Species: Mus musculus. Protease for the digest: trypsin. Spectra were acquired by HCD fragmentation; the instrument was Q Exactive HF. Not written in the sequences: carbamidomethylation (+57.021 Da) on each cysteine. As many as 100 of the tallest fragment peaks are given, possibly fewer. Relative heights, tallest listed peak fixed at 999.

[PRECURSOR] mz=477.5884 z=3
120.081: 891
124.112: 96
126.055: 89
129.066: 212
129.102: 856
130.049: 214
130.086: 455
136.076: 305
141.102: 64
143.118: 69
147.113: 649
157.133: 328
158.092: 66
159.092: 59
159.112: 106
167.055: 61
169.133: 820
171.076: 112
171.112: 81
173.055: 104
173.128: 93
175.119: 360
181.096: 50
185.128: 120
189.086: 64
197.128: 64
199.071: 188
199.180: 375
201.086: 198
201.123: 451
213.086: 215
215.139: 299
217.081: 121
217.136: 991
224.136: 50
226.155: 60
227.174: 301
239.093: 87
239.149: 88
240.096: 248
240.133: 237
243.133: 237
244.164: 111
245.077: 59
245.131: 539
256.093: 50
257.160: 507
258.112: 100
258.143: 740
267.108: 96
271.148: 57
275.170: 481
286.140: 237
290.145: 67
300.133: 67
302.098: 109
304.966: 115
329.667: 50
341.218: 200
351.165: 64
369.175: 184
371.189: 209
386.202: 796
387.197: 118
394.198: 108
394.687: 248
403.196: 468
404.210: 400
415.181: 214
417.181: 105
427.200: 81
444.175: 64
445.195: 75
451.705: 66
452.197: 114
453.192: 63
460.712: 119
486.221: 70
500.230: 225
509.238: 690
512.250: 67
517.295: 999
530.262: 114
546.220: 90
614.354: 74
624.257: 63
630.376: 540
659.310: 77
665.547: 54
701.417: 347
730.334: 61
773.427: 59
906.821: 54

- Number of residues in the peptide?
  Number of residues: 13.

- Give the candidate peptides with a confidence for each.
  IMLGDEAALLEQK (secure)

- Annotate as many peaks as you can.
  147.113 y1; 275.170 y2; 404.210 y3; 517.295 y4; 630.376 y5; 701.417 y6; 245.131 b2; 530.262 b5; 659.310 b6; 730.334 b7; 129.102 y1-H2O; 130.086 y1-NH3; 257.160 y2-H2O; 258.143 y2-NH3; 386.202 y3-H2O; 512.250 b5-H2O; 217.136 a2; 286.140 int LGD; 302.098 int GDE; 371.189 int LEQ; 415.181 int LGDE; 417.181 int MLGD

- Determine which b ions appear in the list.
  b2, b5, b6 and b7.

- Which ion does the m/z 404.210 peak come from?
  The m/z 404.210 peak is y3, meaning the last 3 residues (EQK), charge 1+.